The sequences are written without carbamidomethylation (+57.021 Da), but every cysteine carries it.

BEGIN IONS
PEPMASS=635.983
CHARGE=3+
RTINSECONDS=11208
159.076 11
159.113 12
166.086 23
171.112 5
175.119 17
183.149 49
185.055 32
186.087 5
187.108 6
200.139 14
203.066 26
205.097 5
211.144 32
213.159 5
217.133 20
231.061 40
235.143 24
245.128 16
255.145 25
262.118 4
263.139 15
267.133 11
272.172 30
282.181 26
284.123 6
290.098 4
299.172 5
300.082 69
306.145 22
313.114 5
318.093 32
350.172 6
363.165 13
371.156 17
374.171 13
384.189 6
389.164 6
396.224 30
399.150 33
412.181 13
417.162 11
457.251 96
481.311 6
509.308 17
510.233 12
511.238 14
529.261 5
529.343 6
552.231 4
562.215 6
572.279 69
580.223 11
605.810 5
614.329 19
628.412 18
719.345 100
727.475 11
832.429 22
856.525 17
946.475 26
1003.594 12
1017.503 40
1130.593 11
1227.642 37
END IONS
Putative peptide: DDSVYVPLANLFDGQPR 99%
PTMs: none
Calculated monoisotopic mass: 1904.9268 Da
Precursor neutral mass: 1904.927 Da
Residues whose order the peaks leave open: G14-Q15
Annotation: 159.11 int(SV-CO), 175.12 y1, 183.15 int(PL-CO), 186.09 int(AN), 187.11 int(SV), 203.07 a2, 211.14 int(PL), 231.06 b2, 235.14 int(VY-CO), 255.15 y2-NH3, 263.14 int(VY), 272.17 y2, 282.18 int(PLA), 290.10 a3, 299.17 int(LAN), 300.08 b3-H2O, 318.09 b3, 350.17 int(SVY), 389.16 a4, 396.22 int(PLAN), 399.15 b4-H2O, 417.16 b4, 457.25 y4, 509.31 int(PLANL), 552.23 a5, 562.22 b5-H2O, 572.28 y5, 580.22 b5, 605.81 y11-NH3²⁺, 614.33 y11²⁺, 719.35 y6, 832.43 y7, 946.48 y8, 1017.50 y9, 1130.59 y10, 1227.64 y11

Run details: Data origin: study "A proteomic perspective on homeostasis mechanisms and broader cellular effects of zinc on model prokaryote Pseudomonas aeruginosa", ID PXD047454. Taxon: Pseudomonas aeruginosa PAO1. The sample: material: cells; medium: M9 minimal medium; time: 16 h (mid-log phase). Peptides were generated by digestion with trypsin. Measured on Q Exactive.